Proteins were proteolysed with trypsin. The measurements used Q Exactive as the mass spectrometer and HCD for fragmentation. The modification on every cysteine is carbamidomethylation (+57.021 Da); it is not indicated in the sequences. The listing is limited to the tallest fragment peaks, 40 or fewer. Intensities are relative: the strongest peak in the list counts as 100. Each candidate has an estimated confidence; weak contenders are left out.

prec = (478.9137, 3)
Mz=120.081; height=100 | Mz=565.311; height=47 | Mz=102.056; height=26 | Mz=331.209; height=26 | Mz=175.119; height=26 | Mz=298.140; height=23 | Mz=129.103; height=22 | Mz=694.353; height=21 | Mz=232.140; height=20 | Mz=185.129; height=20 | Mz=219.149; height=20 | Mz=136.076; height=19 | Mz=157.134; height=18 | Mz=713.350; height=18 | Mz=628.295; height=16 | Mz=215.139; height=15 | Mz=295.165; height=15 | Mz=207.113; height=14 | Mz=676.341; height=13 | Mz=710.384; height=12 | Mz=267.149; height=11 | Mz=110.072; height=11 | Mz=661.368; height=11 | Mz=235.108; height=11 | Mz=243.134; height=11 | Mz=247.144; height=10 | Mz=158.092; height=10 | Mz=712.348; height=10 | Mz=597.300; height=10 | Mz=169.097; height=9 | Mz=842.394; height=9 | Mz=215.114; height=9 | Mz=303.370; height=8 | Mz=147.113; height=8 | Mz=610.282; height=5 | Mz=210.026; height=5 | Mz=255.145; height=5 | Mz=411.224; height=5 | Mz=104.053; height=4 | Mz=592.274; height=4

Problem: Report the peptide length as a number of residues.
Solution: Residue count: 13.

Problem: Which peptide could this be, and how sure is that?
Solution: DSKPAELESFVGR (almost certain)

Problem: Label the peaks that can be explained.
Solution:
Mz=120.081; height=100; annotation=F immonium | Mz=565.311; height=47; annotation=y5 | Mz=102.056; height=26; annotation=E immonium | Mz=331.209; height=26; annotation=y3 | Mz=175.119; height=26; annotation=y1 | Mz=298.140; height=23; annotation=int(PAE) | Mz=129.103; height=22; annotation=n/a | Mz=694.353; height=21; annotation=y6 | Mz=232.140; height=20; annotation=y2 | Mz=185.129; height=20; annotation=n/a | Mz=219.149; height=20; annotation=int(FV-CO) | Mz=136.076; height=19; annotation=n/a | Mz=157.134; height=18; annotation=n/a | Mz=713.350; height=18; annotation=n/a | Mz=628.295; height=16; annotation=b6 | Mz=215.139; height=15; annotation=int(EL-CO) | Mz=295.165; height=15; annotation=n/a | Mz=207.113; height=14; annotation=int(SF-CO) | Mz=676.341; height=13; annotation=y6-H2O | Mz=710.384; height=12; annotation=n/a | Mz=267.149; height=11; annotation=n/a | Mz=110.072; height=11; annotation=n/a | Mz=661.368; height=11; annotation=n/a | Mz=235.108; height=11; annotation=int(SF) | Mz=243.134; height=11; annotation=int(EL) | Mz=247.144; height=10; annotation=int(FV) | Mz=158.092; height=10; annotation=y1-NH3 | Mz=712.348; height=10; annotation=n/a | Mz=597.300; height=10; annotation=n/a | Mz=169.097; height=9; annotation=int(PA) | Mz=842.394; height=9; annotation=n/a | Mz=215.114; height=9; annotation=y2-NH3 | Mz=303.370; height=8; annotation=n/a | Mz=147.113; height=8; annotation=n/a | Mz=610.282; height=5; annotation=b6-H2O | Mz=210.026; height=5; annotation=n/a | Mz=255.145; height=5; annotation=n/a | Mz=411.224; height=5; annotation=int(PAEL) | Mz=104.053; height=4; annotation=n/a | Mz=592.274; height=4; annotation=n/a

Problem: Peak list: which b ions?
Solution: b6.

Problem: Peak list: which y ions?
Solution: y1, y2, y3, y5 and y6.